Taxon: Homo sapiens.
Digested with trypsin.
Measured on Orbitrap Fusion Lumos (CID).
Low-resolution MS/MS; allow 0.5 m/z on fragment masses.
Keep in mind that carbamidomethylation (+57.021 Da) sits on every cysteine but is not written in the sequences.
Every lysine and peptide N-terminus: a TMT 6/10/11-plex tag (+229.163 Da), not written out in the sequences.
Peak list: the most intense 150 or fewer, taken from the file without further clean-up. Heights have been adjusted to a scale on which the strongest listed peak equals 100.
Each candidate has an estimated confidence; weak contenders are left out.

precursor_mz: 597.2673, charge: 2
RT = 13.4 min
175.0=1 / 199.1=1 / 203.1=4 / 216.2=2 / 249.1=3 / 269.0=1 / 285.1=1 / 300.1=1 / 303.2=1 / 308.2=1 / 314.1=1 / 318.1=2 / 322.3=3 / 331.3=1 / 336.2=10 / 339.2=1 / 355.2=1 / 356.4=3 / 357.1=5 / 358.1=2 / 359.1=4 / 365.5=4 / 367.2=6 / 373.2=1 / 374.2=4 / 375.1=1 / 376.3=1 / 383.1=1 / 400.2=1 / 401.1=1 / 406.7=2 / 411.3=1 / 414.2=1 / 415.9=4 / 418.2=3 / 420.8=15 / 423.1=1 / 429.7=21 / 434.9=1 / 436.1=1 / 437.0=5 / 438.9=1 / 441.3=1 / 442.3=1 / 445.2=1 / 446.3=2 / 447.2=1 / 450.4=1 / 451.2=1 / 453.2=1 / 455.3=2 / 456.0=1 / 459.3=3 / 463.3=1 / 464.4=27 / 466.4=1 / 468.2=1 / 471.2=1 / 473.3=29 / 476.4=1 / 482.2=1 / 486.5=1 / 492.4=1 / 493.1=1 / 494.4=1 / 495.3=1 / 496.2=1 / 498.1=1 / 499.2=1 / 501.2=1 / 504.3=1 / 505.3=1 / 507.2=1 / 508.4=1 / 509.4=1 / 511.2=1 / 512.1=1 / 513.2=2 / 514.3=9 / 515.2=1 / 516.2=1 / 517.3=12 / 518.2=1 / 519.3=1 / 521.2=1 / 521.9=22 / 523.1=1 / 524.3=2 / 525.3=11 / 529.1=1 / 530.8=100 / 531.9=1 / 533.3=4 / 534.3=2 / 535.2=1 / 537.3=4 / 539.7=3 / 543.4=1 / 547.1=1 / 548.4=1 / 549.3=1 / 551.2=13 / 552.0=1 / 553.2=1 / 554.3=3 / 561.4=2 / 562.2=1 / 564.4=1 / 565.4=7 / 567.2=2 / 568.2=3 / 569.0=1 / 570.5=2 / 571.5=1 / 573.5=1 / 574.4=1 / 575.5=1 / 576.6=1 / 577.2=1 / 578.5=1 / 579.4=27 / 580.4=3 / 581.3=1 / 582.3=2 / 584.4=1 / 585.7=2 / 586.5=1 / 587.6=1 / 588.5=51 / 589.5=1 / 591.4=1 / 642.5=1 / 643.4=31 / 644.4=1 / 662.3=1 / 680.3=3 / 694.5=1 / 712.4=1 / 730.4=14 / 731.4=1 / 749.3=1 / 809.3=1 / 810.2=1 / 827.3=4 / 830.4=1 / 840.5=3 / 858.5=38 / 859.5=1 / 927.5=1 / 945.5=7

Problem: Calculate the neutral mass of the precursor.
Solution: Evaluating 2 × (m/z − 1.00728) gives 1192.520 Da.

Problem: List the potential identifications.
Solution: HFESQSDD, high, 99%

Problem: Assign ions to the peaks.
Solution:
530.8  b7^2+
588.5  precursor-H2O^2+
858.5  b5
643.4  b3
473.3  b6^2+
464.4  y4 or b6-H2O^2+
521.9  b7-H2O^2+
429.7  b5^2+
420.8  b5-H2O^2+
730.4  b4
551.2  y5
336.2  y3
514.3  b2
945.5  b6
367.2  b1
533.3  y5-H2O
827.3  y7
680.3  y6
840.5  b5-H2O
249.1  y2
446.3  y4-H2O
534.3  y5-H2O M+1
644.4  b3 M+1
859.5  b5 M+1
552.0  y5 M+1
731.4  b4 M+1
515.2  b2 M+1

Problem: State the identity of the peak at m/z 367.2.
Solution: The ion b1 gives the peak at m/z 367.2; it corresponds to the first residue (H), charge 1+.

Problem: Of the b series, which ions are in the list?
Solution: b1, b2, b3, b4, b5, b6 and b7.

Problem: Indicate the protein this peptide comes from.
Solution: Caspase-7 (CASP7, P55210), residues 272 to 279.

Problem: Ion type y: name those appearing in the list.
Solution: y2, y3, y5, y6 and y7.